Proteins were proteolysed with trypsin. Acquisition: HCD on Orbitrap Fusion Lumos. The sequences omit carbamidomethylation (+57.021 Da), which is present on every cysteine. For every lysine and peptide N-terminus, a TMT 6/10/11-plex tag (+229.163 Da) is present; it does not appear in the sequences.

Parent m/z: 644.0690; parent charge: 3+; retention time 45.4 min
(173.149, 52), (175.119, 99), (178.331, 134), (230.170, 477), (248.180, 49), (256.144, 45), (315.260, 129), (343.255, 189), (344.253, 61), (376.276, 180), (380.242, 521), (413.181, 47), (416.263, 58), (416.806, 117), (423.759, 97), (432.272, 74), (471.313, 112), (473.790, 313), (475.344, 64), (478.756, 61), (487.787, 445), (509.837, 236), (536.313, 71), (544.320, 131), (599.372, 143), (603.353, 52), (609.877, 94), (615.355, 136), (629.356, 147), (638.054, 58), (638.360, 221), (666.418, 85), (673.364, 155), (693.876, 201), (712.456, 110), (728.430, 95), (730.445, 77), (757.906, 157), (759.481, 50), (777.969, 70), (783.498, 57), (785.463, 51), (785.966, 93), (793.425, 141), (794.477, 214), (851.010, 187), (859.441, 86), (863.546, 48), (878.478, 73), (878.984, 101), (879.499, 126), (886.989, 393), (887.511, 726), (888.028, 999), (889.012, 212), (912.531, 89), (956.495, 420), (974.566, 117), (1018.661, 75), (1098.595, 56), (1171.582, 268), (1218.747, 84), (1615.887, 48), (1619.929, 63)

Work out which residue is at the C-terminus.
Lysine, written K.

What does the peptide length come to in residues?
11 amino acid residues.

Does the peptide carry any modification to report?
Modifications to report: none.

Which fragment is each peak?
y1 376.28, y2 475.34, y3++ 416.81, y5 1018.66, y5++ 509.84, y7 1218.75, y7++ 609.88, y8++ 666.42, y9++ 730.45, y10++ 794.48, b1 343.26, b2 471.31, b3 599.37, b4 712.46, b5 783.50, b6 912.53, b8 1098.60, b9++ 728.43, b10++ 777.97, y10-H2O++ 785.46, y10-NH3++ 785.97, a1 315.26, whole tag 230.17

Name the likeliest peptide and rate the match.
* IQQIAEGEKVK (0.99)

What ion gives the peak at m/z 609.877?
m/z 609.877 represents y7++, namely the last 7 residues (AEGEKVK), charge 2+.

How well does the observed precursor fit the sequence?
The calculated m/z is 644.0695, so the error is -0.8 ppm.